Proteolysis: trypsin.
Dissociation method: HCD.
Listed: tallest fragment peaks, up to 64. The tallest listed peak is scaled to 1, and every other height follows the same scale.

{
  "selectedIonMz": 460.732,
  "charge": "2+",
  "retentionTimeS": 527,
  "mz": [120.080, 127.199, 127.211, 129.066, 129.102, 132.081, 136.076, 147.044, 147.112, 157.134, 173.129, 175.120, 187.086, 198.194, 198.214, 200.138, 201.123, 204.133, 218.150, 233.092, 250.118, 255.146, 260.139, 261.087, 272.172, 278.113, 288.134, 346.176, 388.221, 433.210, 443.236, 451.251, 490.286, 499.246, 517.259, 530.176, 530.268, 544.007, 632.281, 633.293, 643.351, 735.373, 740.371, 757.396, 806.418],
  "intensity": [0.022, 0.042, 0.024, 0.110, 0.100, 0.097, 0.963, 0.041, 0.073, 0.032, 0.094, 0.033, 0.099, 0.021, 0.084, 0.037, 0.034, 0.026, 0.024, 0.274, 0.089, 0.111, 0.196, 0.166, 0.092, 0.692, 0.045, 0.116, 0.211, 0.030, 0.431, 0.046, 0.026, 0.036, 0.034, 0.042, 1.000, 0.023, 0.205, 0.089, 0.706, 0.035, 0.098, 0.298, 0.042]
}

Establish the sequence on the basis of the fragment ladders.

The precursor sits at m/z 460.732 with charge 2+, so the neutral mass is 919.449 Da.

Take water plus a proton (19.018) as the start and read the y series from the C-terminus:
y1 175.120: +156.102 = R
y2 272.172: +97.052 = P
y4 443.236: +171.064 = possibly G + N
y5 530.268: +87.032 = S
y6 643.351: +113.083 = L/I
y7 757.396: +114.045 = N
Beyond the last y ion, up to the whole peptide (MH+): 163.06 = Y

Result: YNLS{171.064}PR, incomplete where a mass is shown. I and L are not distinguished.

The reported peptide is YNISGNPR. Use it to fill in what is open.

GN weighs 171.064, for the gap of 171.064.
Its calculated mass is 919.451 Da, and the precursor gives 919.449.

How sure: very high, 99%
Fragment assignments:
530.268,y5+
136.076,Y immonium
643.351,y6+
278.113,b2+
443.236,y4+
757.396,y7+
261.087,b2-NH3+
255.146,y2-NH3+
740.371,y7-NH3+
173.129,IS-CO internal
272.172,y2+
250.118,a2+
201.123,IS internal
175.120,y1+